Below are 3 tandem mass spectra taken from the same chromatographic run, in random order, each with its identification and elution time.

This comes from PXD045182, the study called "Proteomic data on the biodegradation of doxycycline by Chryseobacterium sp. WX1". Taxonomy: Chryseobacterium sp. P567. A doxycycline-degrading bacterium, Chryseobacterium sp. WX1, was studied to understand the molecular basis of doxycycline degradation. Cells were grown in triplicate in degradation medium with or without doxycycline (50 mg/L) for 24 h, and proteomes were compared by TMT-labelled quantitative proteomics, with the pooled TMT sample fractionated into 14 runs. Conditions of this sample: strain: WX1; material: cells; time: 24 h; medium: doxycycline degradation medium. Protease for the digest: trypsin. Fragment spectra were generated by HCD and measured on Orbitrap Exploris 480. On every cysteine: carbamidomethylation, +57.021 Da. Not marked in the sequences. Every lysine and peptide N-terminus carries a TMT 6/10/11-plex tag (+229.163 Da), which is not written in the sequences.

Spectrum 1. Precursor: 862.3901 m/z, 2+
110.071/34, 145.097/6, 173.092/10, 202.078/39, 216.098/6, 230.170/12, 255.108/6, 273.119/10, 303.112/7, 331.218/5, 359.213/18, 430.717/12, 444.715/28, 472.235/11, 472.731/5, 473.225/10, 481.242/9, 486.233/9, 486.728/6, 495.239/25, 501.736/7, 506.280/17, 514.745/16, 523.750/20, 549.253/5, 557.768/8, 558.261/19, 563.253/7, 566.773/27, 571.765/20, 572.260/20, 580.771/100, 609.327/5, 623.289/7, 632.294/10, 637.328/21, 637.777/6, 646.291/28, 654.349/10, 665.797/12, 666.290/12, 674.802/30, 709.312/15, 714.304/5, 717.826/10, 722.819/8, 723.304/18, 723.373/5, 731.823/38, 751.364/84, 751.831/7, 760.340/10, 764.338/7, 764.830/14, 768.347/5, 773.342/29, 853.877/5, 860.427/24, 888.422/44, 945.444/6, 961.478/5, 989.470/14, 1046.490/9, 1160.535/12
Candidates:
- EFMNHTGNMGNTAA, confident
Peak identities: 110.071: immonium H, 145.097: TA-28 internal, 173.092: TA internal, 216.098: NT internal, 230.170: whole tag, 255.108: TGN-18 internal, 273.119: TGN internal, 303.112: GNM internal, 331.218: a1, 359.213: b1, 506.280: b2, 514.745: b7-18(2+), 523.750: b7(2+), 571.765: b8-18(2+), 572.260: b8-17(2+), 580.771: b8(2+), 609.327: a3, 637.328: b3, 637.777: b9-17(2+), 646.291: b9(2+), 665.797: b10-18(2+), 666.290: b10-17(2+), 674.802: b10(2+), 722.819: b11-18(2+), 723.304: b11-17(2+), 723.373: a4, 731.823: b11(2+), 751.364: b4, 773.342: b12-18(2+), 853.877: parent-17(2+), 860.427: a5, 888.422: b5, 961.478: a6, 989.470: b6, 1046.490: b7, 1160.535: b8
tR = 22.2 min

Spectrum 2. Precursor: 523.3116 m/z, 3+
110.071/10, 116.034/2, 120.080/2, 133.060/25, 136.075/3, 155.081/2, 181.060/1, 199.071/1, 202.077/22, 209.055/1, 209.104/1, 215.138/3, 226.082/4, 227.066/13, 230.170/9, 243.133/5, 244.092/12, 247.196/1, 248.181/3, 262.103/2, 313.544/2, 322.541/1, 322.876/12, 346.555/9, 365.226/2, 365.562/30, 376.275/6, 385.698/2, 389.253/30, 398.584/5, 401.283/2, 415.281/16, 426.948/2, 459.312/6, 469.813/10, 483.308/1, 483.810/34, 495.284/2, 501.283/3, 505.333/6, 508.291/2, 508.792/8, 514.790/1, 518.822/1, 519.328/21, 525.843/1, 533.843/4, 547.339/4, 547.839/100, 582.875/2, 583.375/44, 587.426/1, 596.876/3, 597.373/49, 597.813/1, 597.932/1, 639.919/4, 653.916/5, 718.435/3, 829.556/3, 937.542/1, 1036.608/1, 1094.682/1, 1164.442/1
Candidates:
- KLEHAGVIEN, confident
Peak identities: 110.071: immonium H, 116.034: y1-17, 133.060: y1, 209.104: HA internal, 215.138: LE-28 internal, 230.170: whole tag, 243.133: LE internal, 244.092: y2-18, 262.103: y2, 415.281: b3(2+), 483.810: b4(2+), 519.328: b5(2+), 547.839: b6(2+), 587.426: b1, 597.373: b7(2+), 653.916: b8(2+), 718.435: b9(2+), 829.556: b3
tR = 19.5 min

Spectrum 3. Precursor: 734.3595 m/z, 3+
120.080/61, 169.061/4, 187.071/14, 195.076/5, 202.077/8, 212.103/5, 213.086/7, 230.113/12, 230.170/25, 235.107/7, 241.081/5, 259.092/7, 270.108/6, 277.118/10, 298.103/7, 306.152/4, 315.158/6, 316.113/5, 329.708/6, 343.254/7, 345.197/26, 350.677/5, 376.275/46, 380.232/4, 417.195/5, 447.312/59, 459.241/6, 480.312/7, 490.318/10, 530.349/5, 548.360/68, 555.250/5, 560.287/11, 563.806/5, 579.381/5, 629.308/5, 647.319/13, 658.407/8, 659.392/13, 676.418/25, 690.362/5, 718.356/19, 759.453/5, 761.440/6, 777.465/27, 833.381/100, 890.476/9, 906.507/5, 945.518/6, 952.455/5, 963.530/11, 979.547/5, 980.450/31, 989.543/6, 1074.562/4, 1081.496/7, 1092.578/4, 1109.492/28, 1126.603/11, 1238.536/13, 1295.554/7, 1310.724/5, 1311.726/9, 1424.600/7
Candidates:
- N[+0.9840]NTSADFEEGETQTAK, probable
Peak identities: 120.080: immonium F, 187.071: AD internal, 212.103: TQ-18 internal, 230.113: TQ internal, 230.170: whole tag, 241.081: EE-18 internal, 259.092: EE internal, 277.118: FE internal, 298.103: EEG-18 internal, 316.113: EEG internal, 329.708: y4-18(2+), 345.197: b1, 376.275: y1, 380.232: y5-18(2+), 447.312: y2, 459.241: b2, 530.349: y3-18, 548.360: y3, 560.287: b3, 629.308: b4-18, 647.319: b4, 658.407: y4-18, 659.392: y4-17, 676.418: y4, 690.362: a5, 718.356: b5, 759.453: y5-18, 777.465: y5, 833.381: b6, 906.507: y6, 945.518: y7-18, 952.455: a7, 963.530: y7, 980.450: b7, 1074.562: y8-18, 1081.496: a8, 1092.578: y8, 1109.492: b8, 1238.536: b9, 1295.554: b10, 1424.600: b11
tR = 22.1 min